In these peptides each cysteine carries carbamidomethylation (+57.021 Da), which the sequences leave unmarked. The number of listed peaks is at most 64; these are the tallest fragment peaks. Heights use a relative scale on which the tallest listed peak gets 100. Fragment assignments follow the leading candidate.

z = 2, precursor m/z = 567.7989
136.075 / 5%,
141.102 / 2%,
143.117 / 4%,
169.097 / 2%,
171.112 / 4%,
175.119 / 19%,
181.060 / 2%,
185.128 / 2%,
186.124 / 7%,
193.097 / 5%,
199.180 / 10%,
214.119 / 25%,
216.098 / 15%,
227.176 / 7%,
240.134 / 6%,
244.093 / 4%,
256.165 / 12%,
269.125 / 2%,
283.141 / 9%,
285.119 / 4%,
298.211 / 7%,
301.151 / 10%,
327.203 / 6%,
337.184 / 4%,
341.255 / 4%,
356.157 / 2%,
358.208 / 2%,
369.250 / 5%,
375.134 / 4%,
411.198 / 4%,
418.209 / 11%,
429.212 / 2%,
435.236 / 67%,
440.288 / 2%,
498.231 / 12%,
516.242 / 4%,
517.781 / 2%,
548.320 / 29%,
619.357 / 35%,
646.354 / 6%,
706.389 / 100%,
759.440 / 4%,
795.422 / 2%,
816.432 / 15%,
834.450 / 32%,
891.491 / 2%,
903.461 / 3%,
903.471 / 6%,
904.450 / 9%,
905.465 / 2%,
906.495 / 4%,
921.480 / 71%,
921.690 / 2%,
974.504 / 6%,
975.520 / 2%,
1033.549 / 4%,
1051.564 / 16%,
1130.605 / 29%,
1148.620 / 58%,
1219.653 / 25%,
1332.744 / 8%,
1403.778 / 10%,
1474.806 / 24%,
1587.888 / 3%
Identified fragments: 175.119 y1 +R | 435.236 y3 +PY | 548.320 y4 +L | 619.357 y5 +A | 706.389 y6 +S | 834.450 y7 +Q | 921.480 y8 +S | 517.781 y9^2 +I | 214.119 b2 +(+43.01)-GI | 301.151 b3 +S | 429.212 b4 +Q | 516.242 b5 +S | 418.209 y3-17 | 816.432 y7-18 | 903.471 y8-18 | 904.450 y8-17 | 283.141 b3-18 | 411.198 b4-18 | 498.231 b5-18 | 186.124 a2 | 185.128 int(AL) | 216.098 int(SQ) | 136.075 imm(Y)
Peptide: (+43.01)-GISQSALPYR
Confidence: likely
Precursor neutral mass: 1133.583 Da

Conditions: The study covers Spodoptera frugiperda and Trichoplusia ni. The peptides come from proteins digested with trypsin. Peaks come from MaxQuant's processed lists, in which most multiply charged fragments are given as 1+.